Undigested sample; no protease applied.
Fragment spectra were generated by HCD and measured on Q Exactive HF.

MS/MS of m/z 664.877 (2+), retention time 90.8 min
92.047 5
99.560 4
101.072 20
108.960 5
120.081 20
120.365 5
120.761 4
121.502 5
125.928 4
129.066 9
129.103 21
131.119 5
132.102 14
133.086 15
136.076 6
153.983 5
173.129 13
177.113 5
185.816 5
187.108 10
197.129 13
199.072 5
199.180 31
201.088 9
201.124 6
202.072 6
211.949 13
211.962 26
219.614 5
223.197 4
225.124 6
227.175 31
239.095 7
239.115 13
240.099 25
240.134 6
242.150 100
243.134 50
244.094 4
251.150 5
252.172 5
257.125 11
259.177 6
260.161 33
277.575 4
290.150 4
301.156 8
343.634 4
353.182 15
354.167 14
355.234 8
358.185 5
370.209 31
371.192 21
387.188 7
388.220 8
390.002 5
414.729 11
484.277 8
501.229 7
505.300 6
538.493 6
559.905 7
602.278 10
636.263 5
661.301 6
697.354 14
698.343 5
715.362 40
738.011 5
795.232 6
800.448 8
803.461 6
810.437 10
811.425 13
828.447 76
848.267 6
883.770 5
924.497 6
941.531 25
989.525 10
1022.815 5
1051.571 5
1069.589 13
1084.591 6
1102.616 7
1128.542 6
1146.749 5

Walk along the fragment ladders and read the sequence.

Precursor record: m/z 664.877 | charge 2+ | neutral mass 1327.739 Da.

We read the y series from the C-terminus, starting from water plus a proton (19.018):
y1 132.102: +113.084 = L/I
y2 260.161: +128.059 = Q
y3 388.220: +128.059 = Q
Final y -> MH+: 940.53 = a gap of unknown composition

Stepping through the b ions from the N-terminus, beginning from a proton (1.007):
b ion 387.188: +386.181 = a gap of unknown composition
b ion 501.229: +114.041 = N
b ion 602.278: +101.049 = T
b ion 715.362: +113.084 = L/I
b ion 828.447: +113.085 = L/I
b ion 941.531: +113.084 = L/I
b ion 1069.589: +128.058 = Q
Taking water and the last b ion from MH+ leaves 241.15 = a gap that may be L/I + Q (this step gives no order)

The steps fix [gap 386.181]NTLLLQQL, where a mass stands for residues that they leave open. L stands for leucine or isoleucine, which have the same mass.

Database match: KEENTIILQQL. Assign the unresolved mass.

386.181 = KEE (calculated 386.180)
Whole peptide: calculated 1327.735 Da, measured 1327.739.

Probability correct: 0.99
Labelled peaks: 242.150 is y2-H2O; 828.447 is b7; 243.134 is y2-NH3; 715.362 is b6; 260.161 is y2; 370.209 is y3-H2O; 941.531 is b8; 371.192 is y3-NH3; 101.072 is imm. Q; 132.102 is y1; 697.354 is b6-H2O; 811.425 is b7-NH3; 1069.589 is b9; 414.729 is b7²⁺; 602.278 is b5; 810.437 is b7-H2O; 355.234 is int(ILQ); 484.277 is y4-NH3; 800.448 is a7; 388.220 is y3; 387.188 is b3; 501.229 is b4; 240.134 is b2-H2O; 924.497 is b8-NH3; 1051.571 is b9-H2O; 698.343 is b6-NH3; 358.185 is b6²⁺